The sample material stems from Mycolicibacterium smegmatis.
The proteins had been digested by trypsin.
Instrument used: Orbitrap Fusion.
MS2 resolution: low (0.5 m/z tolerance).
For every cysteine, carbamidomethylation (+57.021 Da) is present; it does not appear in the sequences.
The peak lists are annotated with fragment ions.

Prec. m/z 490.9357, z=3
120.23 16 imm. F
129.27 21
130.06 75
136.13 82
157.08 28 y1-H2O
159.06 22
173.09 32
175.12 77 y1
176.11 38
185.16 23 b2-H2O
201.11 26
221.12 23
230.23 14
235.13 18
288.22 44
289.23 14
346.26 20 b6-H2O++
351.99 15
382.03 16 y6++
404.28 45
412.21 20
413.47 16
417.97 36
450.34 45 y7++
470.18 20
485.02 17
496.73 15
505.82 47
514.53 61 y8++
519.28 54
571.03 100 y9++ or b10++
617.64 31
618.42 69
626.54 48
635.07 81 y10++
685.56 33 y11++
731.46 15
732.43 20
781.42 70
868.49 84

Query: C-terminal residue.
Arginine (R)

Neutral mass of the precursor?
Using (m/z − 1.00728) × 3, the mass is 1469.785 Da.

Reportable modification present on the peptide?
No, there is none to report.

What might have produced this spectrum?
TTQIQHFINGRR [0.99]